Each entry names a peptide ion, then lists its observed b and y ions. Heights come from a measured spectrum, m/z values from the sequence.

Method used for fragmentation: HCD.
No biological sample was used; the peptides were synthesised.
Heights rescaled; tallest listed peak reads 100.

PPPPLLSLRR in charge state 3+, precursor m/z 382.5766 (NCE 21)
175.119 : 3% "y1", 195.113 : 7% "b2", 389.218 : 3% "b4", 427.782 : 13% "y7^2", 476.309 : 87% "y8^2"
486.305 : 2% "b9^2", 502.302 : 2% "b5", 524.835 : 100% "y9^2"

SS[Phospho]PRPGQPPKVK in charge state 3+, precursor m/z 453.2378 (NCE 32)
147.113 : 17% "y1", 246.181 : 16% "y2", 255.038 : 13% "b2", 284.694 : 31% "y5^2", 374.276 : 4% "y3"
395.666 : 1% "b7^2", 425.761 : 3% "y8^2", 471.329 : 45% "y4", 503.811 : 3% "y9^2", 508.192 : 2% "b4"
552.338 : 56% "y10^2", 568.382 : 100% "y5", 790.324 : 5% "b7", 850.515 : 5% "y8"

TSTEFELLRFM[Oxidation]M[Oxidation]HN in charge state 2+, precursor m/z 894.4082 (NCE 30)
133.061 : 6% "y1", 189.087 : 25% "b2", 270.120 : 100% "y2", 290.135 : 12% "b3", 417.155 : 36% "y3"
419.177 : 46% "b4", 564.190 : 18% "y4", 566.246 : 17% "b5", 685.323 : 24% "y10^2", 686.334 : 13% "b11^2"
695.288 : 23% "b6", 711.259 : 16% "y5", 759.852 : 11% "b12^2", 800.368 : 33% "y12^2", 808.372 : 26% "b7"
828.381 : 34% "b13^2", 843.884 : 14% "y13^2", 867.360 : 48% "y6", 980.444 : 28% "y7", 1077.557 : 58% "b9"
1093.528 : 25% "y8", 1222.571 : 33% "y9", 1224.626 : 26% "b10", 1369.639 : 17% "y10", 1371.661 : 34% "b11"
1518.697 : 28% "b12"

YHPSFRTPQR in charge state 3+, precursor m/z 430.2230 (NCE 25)
175.119 : 1% "y1", 301.130 : 22% "b2", 494.770 : 100% "y8^2", 563.299 : 2% "y9^2"

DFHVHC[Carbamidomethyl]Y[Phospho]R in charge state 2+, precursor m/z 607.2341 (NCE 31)
175.119 : 6% "y1", 358.123 : 3% "y4^2", 400.162 : 69% "b3", 407.657 : 5% "y5^2", 418.149 : 5% "y2"
476.186 : 62% "y6^2", 499.230 : 16% "b4", 549.721 : 34% "y7^2", 578.179 : 22% "y3", 636.289 : 4% "b5"
715.238 : 100% "y4", 814.307 : 55% "y5", 951.365 : 7% "y6"

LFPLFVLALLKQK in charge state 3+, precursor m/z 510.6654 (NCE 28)
147.113 : 2% "y1", 261.160 : 14% "b2", 275.171 : 2% "y2", 358.213 : 8% "b3", 403.266 : 3% "y3"
407.281 : 1% "y7^2", 456.816 : 1% "y8^2", 516.350 : 4% "y4", 530.350 : 14% "y9^2", 586.892 : 7% "y10^2"
629.434 : 4% "y5", 635.418 : 100% "y11^2", 700.472 : 9% "y6", 708.953 : 6% "y12^2", 813.556 : 10% "y7"
912.624 : 5% "y8", 1059.693 : 10% "y9", 1172.776 : 1% "y10"

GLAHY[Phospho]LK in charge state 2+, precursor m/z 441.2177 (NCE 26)
147.113 : 10% "y1", 171.113 : 38% "b2", 242.150 : 6% "b3", 260.197 : 4% "y2", 320.646 : 43% "y4^2"
356.165 : 100% "y5^2", 379.209 : 6% "b4", 412.707 : 16% "y6^2", 503.227 : 33% "y3", 622.238 : 9% "b5"
640.285 : 45% "y4", 711.323 : 64% "y5", 735.323 : 14% "b6"

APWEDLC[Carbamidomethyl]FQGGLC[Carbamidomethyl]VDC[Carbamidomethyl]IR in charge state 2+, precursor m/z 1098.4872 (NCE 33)
169.097 : 18% "b2", 175.119 : 30% "y1", 355.176 : 23% "b3", 448.234 : 44% "y3", 484.219 : 17% "b4"
563.261 : 22% "y4", 599.246 : 23% "b5", 662.329 : 15% "y5", 712.330 : 17% "b6", 822.360 : 27% "y6"
872.361 : 6% "b7", 935.444 : 7% "y7", 992.465 : 22% "y8", 1049.487 : 100% "y9", 1062.969 : 14% "y17^2"
1177.545 : 38% "y10", 1324.614 : 53% "y11", 1484.644 : 43% "y12", 1597.728 : 19% "y13", 1712.755 : 14% "y14"

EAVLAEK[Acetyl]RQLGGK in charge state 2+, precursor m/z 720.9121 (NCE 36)
147.113 : 7% "y1", 201.087 : 80% "b2", 204.134 : 13% "y2", 261.156 : 26% "y3", 300.155 : 44% "b3"
374.240 : 8% "y4", 413.239 : 6% "b4", 414.756 : 4% "y7^2", 470.267 : 2% "b8^2", 479.277 : 4% "y8^2"
484.277 : 5% "b5", 502.298 : 3% "y5", 514.796 : 16% "y9^2", 571.338 : 33% "y10^2", 620.872 : 16% "y11^2"
656.391 : 8% "y12^2", 658.399 : 12% "y6", 828.505 : 36% "y7", 939.526 : 14% "b8", 957.548 : 44% "y8"
1028.585 : 100% "y9", 1067.584 : 8% "b9", 1141.669 : 71% "y10", 1180.668 : 6% "b10", 1237.690 : 6% "b11"
1240.737 : 11% "y11", 1294.711 : 4% "b12"

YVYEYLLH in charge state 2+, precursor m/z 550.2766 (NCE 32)
156.077 : 100% "y1", 263.139 : 52% "b2", 269.161 : 70% "y2", 382.245 : 22% "y3", 419.211 : 3% "y6^2"
426.202 : 2% "b3", 545.308 : 44% "y4", 555.245 : 3% "b4", 674.351 : 26% "y5", 837.414 : 100% "y6"
936.483 : 13% "y7"

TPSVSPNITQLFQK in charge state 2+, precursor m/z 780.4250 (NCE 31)
147.113 : 10% "y1", 199.108 : 42% "b2", 275.171 : 11% "y2", 286.140 : 29% "b3", 385.208 : 13% "b4"
422.240 : 20% "y3", 472.240 : 20% "b5", 535.324 : 19% "y4", 544.809 : 18% "y9^2", 588.325 : 9% "y10^2"
663.382 : 11% "y5", 681.375 : 1% "y12^2", 683.336 : 4% "b7", 729.901 : 18% "y13^2", 764.430 : 33% "y6"
796.420 : 7% "b8", 877.514 : 9% "y7", 897.468 : 2% "b9", 991.557 : 11% "y8", 1025.526 : 6% "b10"
1088.610 : 100% "y9", 1138.610 : 5% "b11", 1175.642 : 75% "y10", 1274.710 : 16% "y11", 1361.742 : 25% "y12"